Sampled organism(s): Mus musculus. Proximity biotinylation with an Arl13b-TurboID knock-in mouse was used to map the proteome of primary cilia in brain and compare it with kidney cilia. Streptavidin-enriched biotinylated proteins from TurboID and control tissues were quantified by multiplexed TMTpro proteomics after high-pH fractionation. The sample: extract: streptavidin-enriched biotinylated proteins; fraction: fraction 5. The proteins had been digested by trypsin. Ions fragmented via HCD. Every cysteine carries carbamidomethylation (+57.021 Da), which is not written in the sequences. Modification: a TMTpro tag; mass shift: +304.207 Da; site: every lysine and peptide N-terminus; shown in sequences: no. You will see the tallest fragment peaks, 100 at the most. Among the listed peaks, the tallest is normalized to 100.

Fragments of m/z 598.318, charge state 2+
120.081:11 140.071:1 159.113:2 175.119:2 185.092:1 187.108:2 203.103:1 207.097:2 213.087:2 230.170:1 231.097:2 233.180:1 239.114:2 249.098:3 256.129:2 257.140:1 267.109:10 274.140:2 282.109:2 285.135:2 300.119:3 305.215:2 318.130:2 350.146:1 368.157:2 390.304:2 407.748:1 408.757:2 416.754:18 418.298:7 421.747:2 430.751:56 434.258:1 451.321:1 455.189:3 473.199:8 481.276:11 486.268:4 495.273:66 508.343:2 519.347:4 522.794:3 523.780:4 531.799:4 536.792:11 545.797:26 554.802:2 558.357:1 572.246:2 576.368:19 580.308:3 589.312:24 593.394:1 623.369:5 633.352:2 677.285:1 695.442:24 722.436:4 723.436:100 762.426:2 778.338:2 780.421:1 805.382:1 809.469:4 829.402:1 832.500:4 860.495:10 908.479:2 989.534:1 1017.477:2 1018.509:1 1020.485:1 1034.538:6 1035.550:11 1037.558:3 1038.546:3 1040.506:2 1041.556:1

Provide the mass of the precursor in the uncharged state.
From (m/z − 1.00728) × 2 we get 1194.621 Da.

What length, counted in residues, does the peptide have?
Length: 8 residues.

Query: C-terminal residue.
Serine [S].

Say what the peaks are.
207.10 y2 +TS
473.20 y4 +HE
677.29 y6 +GF
778.34 y7 +T
418.30 b1 +L
519.35 b2 +T
576.37 b3 +G
723.44 b4 +F
860.50 b5 +H
430.75 b5++
989.53 b6 +E
495.27 b6++
545.80 b7++ +T
318.13 y3-H2O
455.19 y4-H2O
558.36 b3-H2O
421.75 b5-H2O++
486.27 b6-H2O++
536.79 b7-H2O++
390.30 a1
695.44 a4
832.50 a5
589.31 precursor-H2O++
203.10 int. ET-CO
213.09 int. ET-H2O
231.10 int. ET
239.11 int. HE-CO
249.10 int. HE-H2O
257.14 int. FH-CO
267.11 int. HE
285.14 int. FH
350.15 int. HET-H2O
368.16 int. HET
120.08 Imm-F
305.22 intact tag

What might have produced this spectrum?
{"LTGFHETS": "secure"}

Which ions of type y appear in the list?
y2, y4, y6 and y7.

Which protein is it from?
Glutamine synthetase (Glul, P15105), residues 300 to 307; it is shared, with other genes numbering 1.